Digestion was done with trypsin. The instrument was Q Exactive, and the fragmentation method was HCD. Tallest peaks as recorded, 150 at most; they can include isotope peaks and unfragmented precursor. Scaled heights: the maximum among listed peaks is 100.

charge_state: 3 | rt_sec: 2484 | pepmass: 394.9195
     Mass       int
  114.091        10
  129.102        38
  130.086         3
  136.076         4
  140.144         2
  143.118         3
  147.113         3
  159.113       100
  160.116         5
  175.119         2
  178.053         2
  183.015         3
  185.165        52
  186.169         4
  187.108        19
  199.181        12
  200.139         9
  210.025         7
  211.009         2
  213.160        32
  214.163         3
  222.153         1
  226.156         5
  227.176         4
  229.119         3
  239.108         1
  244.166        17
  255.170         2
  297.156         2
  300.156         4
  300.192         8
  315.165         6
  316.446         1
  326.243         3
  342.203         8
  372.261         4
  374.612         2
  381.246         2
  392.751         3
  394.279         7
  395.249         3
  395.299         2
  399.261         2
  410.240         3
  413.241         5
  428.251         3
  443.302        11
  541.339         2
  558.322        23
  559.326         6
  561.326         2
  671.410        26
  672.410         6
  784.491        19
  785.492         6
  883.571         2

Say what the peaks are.
| m/z | ion |
|---|---|
| 147.113 | y1 +K |
| 244.166 | y2 +P |
| 372.261 | y3 +K |
| 443.302 | y4 +A |
| 222.153 | y4^2 |
| 558.322 | y5 +D |
| 671.410 | y6 +I |
| 784.491 | y7 +I |
| 392.751 | y7^2 |
| 883.571 | y8 +V |
| 187.108 | b2 +SV |
| 300.192 | b3 +L |
| 399.261 | b4 +V |
| 129.102 | y1-H2O |
| 130.086 | y1-NH3 |
| 226.156 | y2-H2O |
| 159.113 | a2 |
| 185.165 | internal VL-CO |
| 199.181 | internal II-CO |
| 200.139 | internal AK |
| 213.160 | internal VL |
| 227.176 | internal II |
| 229.119 | internal ID |
| 300.156 | internal IDA |
| 315.165 | internal DAK |
| 326.243 | internal LVI |
| 342.203 | internal IID |
| 413.241 | internal IIDA |
| 428.251 | internal IDAK |
| 160.116 | a2 M+1 |
| 186.169 | internal VL-CO M+1 |
| 214.163 | internal VL M+1 |
| 559.326 | y5 M+1 |
| 672.410 | y6 M+1 |
| 785.492 | y7 M+1 |

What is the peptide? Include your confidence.
SVLVIIDAKPK (almost certain, 99%)

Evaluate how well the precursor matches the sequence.
The m/z should be 394.9201 in theory, so the error is -1.4 ppm.